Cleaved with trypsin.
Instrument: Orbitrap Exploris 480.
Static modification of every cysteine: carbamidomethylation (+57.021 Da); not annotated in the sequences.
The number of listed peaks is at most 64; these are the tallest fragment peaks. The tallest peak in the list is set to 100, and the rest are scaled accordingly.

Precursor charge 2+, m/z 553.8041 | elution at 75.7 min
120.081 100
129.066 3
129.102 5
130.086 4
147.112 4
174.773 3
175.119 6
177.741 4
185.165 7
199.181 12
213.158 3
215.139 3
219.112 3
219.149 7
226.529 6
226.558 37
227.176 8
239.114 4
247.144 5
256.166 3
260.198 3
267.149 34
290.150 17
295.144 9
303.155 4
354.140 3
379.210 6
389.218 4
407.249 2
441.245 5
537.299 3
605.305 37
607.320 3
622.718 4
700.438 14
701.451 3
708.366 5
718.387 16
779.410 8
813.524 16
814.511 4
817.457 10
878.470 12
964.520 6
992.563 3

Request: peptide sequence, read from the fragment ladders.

Precursor m/z 553.8041 at 2+ works out to 1105.594 Da neutral mass.

y series (read from the C-terminus; start 19.018, water plus a proton):
y1 175.119: +156.101 = R
y3 379.210: +204.091 = possibly F + G
y5 605.305: +226.095 = possibly E + P
y6 718.387: +113.082 = L/I
y7 817.457: +99.070 = V
y8 964.520: +147.063 = F
Remainder from the last y ion to MH+: 142.08 = a mass that would fit A + A

b series (read from the N-terminus; start 1.007, a proton):
b? 290.150: +289.143 = a gap (residues unknown)
b? 389.218: +99.068 = V

From these steps alone: (142.08 Da)FVL(226.095 Da)(204.091 Da)R. L = Leu or Ile.

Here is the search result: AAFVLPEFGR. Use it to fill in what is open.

- AA: calculated 142.074, observed 142.08
- PE: calculated 226.095, observed 226.095
- FG: calculated 204.090, observed 204.091
Peptide mass: 1105.592 Da (calculated).

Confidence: 0.99
Matched peaks:
m/z 175.119: y1+
m/z 379.210: y3+
m/z 605.305: y5+
m/z 303.155: y5++
m/z 718.387: y6+
m/z 817.457: y7+
m/z 964.520: y8+
m/z 290.150: b3+
m/z 389.218: b4+
m/z 185.165: VL-CO internal
m/z 213.158: VL internal
m/z 219.112: AF internal
m/z 219.149: FV-CO internal
m/z 247.144: FV internal
m/z 120.081: imm(F)
Likely co-fragmented peptide: ILVATDIFGR/2 at m/z 552.82, with b2+ 227.176, y5+ 607.320, y6+ 708.366, y7+ 779.410, y8+ 878.470